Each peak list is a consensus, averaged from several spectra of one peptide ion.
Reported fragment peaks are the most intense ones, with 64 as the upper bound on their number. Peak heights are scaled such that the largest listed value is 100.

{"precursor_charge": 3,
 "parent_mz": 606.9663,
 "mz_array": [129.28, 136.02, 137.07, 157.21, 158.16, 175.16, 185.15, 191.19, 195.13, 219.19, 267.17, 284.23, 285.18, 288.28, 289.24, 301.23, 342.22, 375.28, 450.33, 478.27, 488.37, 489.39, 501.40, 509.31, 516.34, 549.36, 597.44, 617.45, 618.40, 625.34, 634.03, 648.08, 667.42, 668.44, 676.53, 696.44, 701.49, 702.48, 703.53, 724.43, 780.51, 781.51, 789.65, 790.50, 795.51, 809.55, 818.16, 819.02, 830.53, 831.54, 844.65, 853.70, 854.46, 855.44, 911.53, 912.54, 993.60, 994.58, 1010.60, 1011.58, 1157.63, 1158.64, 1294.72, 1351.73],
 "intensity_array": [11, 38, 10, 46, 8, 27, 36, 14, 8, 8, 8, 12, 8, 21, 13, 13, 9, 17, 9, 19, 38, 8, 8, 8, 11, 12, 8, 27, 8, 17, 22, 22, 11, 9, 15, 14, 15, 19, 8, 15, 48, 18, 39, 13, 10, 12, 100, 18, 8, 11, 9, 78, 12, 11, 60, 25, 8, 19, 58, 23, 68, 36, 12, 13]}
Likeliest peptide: IAGPEGHFVMYELAER (99%)
Matched intensity: 68%
Peak annotations: 136.02 is imm(Y) | 157.21 is a(2) or y(1)-18 | 175.16 is y(1) | 185.15 is b(2) | 375.28 is y(3) | 450.33 is b(5)-18 | 488.37 is y(4) | 489.39 is y(4) isotope | 617.45 is y(5) | 618.40 is y(5) isotope | 648.08 is y(10)(2+) | 667.42 is y(11)-18(2+) | 676.53 is y(11)(2+) | 780.51 is y(6) | 781.51 is y(6) isotope | 789.65 is y(13)(2+) | 809.55 is b(8) | 818.16 is y(14)(2+) | 844.65 is y(15)-18(2+) | 853.70 is y(15)(2+) | 911.53 is y(7) | 912.54 is y(7) isotope | 993.60 is y(8)-17 | 1010.60 is y(8) | 1011.58 is y(8) isotope | 1157.63 is y(9) | 1158.64 is y(9) isotope | 1294.72 is y(10) | 1351.73 is y(11)

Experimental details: The specimen is from Zea mays. The technique used to fragment the peptides was HCD. MS2 resolution: low (0.5 m/z tolerance).